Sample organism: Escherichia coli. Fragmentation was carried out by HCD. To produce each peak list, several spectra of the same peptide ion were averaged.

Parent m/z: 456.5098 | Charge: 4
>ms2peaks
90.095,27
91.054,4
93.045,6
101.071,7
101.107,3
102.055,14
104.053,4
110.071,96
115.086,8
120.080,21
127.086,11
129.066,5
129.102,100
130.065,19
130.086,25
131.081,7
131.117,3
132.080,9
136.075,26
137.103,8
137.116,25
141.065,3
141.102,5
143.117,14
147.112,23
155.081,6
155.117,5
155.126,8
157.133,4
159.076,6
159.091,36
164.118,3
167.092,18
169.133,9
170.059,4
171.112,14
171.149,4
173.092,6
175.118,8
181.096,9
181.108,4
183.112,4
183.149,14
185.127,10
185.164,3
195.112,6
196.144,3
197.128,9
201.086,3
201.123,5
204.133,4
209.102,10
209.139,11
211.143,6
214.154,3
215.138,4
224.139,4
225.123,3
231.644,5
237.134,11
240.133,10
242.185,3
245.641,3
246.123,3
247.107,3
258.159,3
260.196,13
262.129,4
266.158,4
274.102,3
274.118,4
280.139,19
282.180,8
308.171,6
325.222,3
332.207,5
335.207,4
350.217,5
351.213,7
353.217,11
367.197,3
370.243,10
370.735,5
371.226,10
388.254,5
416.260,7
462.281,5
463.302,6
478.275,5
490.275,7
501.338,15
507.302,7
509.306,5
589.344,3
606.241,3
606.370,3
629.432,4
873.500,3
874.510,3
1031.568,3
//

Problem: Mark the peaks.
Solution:
| m/z | ion |
|---|---|
| 147.112 | y1+ |
| 260.196 | y2+ |
| 388.254 | y3+ |
| 501.338 | y4+ |
| 629.432 | y5+ |
| 873.500 | y7+ |
| 1031.568 | y9+ |
| 370.243 | b4+ |
| 507.302 | b5+ |
| 606.370 | b6+ |
| 129.102 | y1-H2O+ |
| 130.086 | y1-NH3+ |
| 242.185 | y2-H2O+ |
| 371.226 | y3-NH3+ |
| 370.735 | y6-H2O++ |
| 211.143 | b2-NH3+ |
| 282.180 | b3-NH3+ |
| 141.102 | b3-H2O++ |
| 353.217 | b4-NH3+ |
| 490.275 | b5-NH3+ |
| 245.641 | b5-NH3++ |
| 589.344 | b6-NH3+ |
| 101.107 | a1+ |
| 274.102 | int(SAD) |
| 280.139 | int(AAH) |
| 308.171 | int(AHV) |
| 101.071 | imm. Q |
| 102.055 | imm. E |
| 110.071 | imm. H |
| 159.091 | imm. W |
| 874.510 | y7+ M+1 |

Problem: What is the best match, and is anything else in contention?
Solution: KVAAHVWSADEKLQLK - 99%

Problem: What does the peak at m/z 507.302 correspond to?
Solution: It is b5+ at m/z 507.302: the first 5 residues (KVAAH), charge 1+.